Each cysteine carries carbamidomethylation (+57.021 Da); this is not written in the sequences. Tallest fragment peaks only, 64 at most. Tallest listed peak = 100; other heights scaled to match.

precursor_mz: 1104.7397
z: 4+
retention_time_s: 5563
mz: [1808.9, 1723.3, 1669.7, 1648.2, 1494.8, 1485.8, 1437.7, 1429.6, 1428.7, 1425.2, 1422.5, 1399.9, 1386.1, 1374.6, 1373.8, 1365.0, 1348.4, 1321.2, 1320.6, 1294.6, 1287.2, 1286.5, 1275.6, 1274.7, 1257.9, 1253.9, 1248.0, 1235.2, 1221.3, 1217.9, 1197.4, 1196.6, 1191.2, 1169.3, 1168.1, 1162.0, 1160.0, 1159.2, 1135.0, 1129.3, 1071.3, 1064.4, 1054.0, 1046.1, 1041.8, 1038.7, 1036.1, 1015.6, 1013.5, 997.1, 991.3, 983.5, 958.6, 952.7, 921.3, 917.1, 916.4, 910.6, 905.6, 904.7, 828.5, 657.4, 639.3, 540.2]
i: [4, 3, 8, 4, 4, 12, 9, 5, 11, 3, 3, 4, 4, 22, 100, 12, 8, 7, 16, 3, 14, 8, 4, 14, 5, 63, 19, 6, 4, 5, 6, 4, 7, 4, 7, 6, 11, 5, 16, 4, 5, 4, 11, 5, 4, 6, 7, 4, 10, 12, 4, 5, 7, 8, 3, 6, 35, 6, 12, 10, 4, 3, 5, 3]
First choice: EEVVTVGNSVNEGLNQPTDDSCFDPYTVSHYAVGDEWER picked at isotope +1
Estimated confidence: 85%
Modifications: only the fixed ones
Monoisotopic mass: 4413.9244 Da
Explained intensity: 57%
Taxon: Homo sapiens
Measured neutral mass: 4414.930 Da (M+1 peak)
Residues the ladder does not order: E1-V4, T5-V6, G7-N8, S9-V10, N11-L14, P17-T18, D19-C22, F23-D24, P25-R39
Peaks accounted for:
- b5-H2O, 540.2
- b6-H2O, 639.3
- b6, 657.4
- b8, 828.5
- y15++, 904.7
- y23+++, 916.4
- y25+++, 997.1
- y17++, 1036.1
- y29+++, 1135.0
- y33+++, 1253.9
- y21++, 1274.7
- a13 or y34+++, 1286.5
- y35+++, 1320.6
- y23-NH3++ or y23-H2O++, 1365.0
- y23++, 1373.8
- b26-H2O++, 1425.2
- y24-H2O++, 1428.7
- y24++, 1437.7
- y25-H2O++, 1485.8
- y25++, 1494.8
- b16, 1669.7
- y15, 1808.9

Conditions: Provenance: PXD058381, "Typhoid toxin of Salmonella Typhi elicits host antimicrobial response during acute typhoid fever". The sample material stems from Homo sapiens. The sample: material: blood plasma, immunodepleted of 14 abundant proteins. Protease used: trypsin. Note that the data were acquired on LTQ Orbitrap Elite with CID fragmentation. Fragment tolerance: 0.5 m/z.